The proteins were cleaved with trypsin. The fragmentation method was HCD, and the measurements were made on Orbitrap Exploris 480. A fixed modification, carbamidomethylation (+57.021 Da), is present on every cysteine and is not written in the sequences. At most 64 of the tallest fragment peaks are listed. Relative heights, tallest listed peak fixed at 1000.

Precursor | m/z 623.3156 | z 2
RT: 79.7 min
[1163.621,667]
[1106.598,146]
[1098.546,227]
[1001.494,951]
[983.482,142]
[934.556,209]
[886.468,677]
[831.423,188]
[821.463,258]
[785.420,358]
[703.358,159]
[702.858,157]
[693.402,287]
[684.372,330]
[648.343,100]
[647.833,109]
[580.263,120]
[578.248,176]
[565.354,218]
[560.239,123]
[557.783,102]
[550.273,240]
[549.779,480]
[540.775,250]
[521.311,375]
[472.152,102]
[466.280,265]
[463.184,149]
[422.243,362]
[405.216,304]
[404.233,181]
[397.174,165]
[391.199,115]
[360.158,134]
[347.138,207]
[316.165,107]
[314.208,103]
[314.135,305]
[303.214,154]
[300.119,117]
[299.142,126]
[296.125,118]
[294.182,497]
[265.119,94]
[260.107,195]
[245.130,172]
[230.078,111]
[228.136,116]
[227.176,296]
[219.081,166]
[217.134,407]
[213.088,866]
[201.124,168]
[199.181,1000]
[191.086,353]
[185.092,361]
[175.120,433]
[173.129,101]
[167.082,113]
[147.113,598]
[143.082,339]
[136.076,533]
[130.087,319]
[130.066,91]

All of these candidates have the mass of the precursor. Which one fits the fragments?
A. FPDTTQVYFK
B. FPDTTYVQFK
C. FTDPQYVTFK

B.

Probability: 0.90
Fragment matches: 147.113 [y1]; 294.182 [y2]; 422.243 [y3]; 521.311 [y4]; 684.372 [y5]; 785.420 [y6]; 886.468 [y7]; 1001.494 [y8]; 1098.546 [y9]; 549.779 [y9^2]; 245.130 [b2]; 360.158 [b3]; 130.087 [y1-17]; 404.233 [y3-18]; 405.216 [y3-17]; 983.482 [y8-18]; 540.775 [y9-18^2]; 217.134 [a2]; 185.092 [int PD-28]; 213.088 [int PD]; 228.136 [int VQ]; 265.119 [int TY]; 296.125 [int PDT-18]; 314.135 [int PDT]; 391.199 [int YVQ]; 578.248 [int PDTTY]; 136.076 [Y immonium]